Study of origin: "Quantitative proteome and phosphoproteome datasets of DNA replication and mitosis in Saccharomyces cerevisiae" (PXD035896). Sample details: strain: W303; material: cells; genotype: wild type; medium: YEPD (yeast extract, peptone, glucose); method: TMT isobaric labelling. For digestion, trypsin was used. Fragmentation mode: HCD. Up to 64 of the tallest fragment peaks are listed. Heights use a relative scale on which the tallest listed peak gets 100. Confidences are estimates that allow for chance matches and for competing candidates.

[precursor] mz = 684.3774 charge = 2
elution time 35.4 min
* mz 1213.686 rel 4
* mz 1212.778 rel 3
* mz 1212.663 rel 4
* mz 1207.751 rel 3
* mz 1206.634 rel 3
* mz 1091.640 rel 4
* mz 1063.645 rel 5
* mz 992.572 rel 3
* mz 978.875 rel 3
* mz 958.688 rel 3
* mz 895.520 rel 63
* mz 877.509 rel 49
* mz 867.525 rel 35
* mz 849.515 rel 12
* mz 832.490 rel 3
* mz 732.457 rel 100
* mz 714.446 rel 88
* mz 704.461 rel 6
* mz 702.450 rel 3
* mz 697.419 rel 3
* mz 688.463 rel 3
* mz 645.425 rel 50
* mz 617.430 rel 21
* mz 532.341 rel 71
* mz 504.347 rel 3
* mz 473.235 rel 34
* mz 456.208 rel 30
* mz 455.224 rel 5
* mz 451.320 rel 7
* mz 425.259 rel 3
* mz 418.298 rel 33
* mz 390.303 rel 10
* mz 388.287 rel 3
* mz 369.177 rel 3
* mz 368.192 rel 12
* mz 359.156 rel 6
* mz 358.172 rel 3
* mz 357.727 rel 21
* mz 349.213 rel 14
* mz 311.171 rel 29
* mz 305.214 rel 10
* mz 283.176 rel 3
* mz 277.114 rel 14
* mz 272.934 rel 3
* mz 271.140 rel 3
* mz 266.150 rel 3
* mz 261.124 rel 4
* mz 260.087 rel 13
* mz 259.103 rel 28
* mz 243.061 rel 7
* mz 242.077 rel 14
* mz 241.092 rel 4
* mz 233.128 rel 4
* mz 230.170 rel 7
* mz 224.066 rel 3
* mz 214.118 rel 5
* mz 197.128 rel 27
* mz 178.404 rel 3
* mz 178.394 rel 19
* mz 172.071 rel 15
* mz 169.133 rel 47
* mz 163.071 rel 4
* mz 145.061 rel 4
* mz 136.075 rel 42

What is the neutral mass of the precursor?
1366.740 Da [(m/z − 1.00728) × 2].

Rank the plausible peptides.
[TMTpro]-LNISYPVNGS
Estimated confidence: 0.99
Also possible: -

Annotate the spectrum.
imm(Y): 136.075
y2-H2O: 145.061
y2: 163.071
int(PV-CO): 169.133
int(NG): 172.071
int(PV): 197.128
int(VN): 214.118
int(YP-CO): 233.128
y3-H2O: 259.103
y3-NH3: 260.087
int(YP): 261.124
int(VNG): 271.140
y3: 277.114
tag ion: 305.214
int(PVN): 311.171
y4-H2O: 358.172
y4-NH3: 359.156
int(PVNG): 368.192
a1: 390.303
b1: 418.298
y5-H2O: 455.224
y5-NH3: 456.208
y5: 473.235
a2: 504.347
b2: 532.341
a3: 617.430
b3: 645.425
a4: 704.461
b4-H2O: 714.446
b4: 732.457
a5: 867.525
b5-H2O: 877.509
b5: 895.520
b6: 992.572
a7: 1063.645
b7: 1091.640

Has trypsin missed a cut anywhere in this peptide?
Zero missed sites.

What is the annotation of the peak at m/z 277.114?
The peak at m/z 277.114 belongs to y3, i.e. the last 3 residues (NGS), charge 1+.

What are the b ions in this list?
b1, b2, b3, b4, b5, b6 and b7.

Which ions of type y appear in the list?
y2, y3 and y5.